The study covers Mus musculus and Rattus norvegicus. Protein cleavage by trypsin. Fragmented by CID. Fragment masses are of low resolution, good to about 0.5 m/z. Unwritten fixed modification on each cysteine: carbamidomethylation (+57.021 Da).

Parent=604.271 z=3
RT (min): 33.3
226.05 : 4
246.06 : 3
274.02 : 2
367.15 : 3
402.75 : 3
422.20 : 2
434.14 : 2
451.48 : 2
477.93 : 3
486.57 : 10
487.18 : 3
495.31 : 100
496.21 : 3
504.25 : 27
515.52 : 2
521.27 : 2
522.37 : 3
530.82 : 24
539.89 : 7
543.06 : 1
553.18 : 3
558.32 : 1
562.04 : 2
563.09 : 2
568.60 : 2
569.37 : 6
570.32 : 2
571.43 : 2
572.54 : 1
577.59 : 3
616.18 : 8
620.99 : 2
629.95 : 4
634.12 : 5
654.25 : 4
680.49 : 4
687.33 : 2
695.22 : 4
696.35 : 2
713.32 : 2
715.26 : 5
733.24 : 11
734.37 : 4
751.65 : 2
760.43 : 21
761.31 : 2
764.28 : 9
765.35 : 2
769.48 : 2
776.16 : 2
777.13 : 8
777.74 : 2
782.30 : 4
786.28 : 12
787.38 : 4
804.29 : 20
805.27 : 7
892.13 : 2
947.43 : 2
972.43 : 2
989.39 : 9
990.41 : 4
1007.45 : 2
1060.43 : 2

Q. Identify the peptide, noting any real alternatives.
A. CICTVVAPQQTMCSR
P(correct): 0.99
Not ruled out: -

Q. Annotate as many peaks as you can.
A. a2+ at 246.06 | b2+ at 274.02 | b7++ at 402.75 | y3+ at 422.20 | b3+ at 434.14 | y8-H2O++ at 495.31 | y8++ at 504.25 | y9-H2O++ at 530.82 | y9++ at 539.89 | y4+ at 553.18 | b5-H2O+ at 616.18 | b5+ at 634.12 | y5+ at 654.25 | b12++ at 695.22 | b6-H2O+ at 715.26 | b6+ at 733.24 | b6+ iso1 at 734.37 | y13-H2O++ at 760.43 | y6-H2O+ at 764.28 | y6-H2O+ iso1 at 765.35 | y6+ at 782.30 | b7-H2O+ at 786.28 | b7-H2O+ iso1 at 787.38 | b7+ at 804.29 | b7+ iso1 at 805.27 | y8-H2O+ at 989.39 | y8-H2O+ iso1 at 990.41 | y8+ at 1007.45 | y9-H2O+ at 1060.43

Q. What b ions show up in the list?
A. b2, b3, b5, b6, b7 and b12.

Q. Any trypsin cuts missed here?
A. Count: 0.